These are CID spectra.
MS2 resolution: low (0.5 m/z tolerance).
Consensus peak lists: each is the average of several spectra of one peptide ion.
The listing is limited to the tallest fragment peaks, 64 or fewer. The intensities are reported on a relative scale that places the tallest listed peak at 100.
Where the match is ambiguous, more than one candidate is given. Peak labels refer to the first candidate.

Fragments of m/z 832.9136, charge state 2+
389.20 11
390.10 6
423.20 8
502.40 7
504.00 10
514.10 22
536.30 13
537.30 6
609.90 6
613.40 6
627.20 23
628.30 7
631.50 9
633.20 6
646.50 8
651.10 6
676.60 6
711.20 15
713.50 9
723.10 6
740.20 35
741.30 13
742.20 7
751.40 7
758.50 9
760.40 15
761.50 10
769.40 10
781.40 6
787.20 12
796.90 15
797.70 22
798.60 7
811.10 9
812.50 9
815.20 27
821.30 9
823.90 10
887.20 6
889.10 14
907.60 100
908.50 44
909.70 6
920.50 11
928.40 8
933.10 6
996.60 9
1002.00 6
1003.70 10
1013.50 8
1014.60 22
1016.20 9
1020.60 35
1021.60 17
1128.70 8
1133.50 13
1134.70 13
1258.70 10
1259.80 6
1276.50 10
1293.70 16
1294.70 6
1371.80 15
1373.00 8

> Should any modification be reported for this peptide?
Yes, carbamidomethylation on C4.

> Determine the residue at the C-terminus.
Lysine (K).

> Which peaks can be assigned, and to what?
389.20 -> y3+, 502.40 -> y4+, 514.10 -> b4-H2O+, 613.40 -> y5-H2O+, 627.20 -> b5-H2O+, 631.50 -> y5+, 758.50 -> b6+, 760.40 -> y6+, 823.90 -> p-H2O++, 907.60 -> y7+, 908.50 -> y7+ isotope, 1020.60 -> y8+, 1021.60 -> y8+ isotope, 1276.50 -> b10+, 1293.70 -> y10+, 1294.70 -> y10+ isotope

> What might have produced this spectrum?
ENQC[Carbamidomethyl]LIFEEILEK (99%)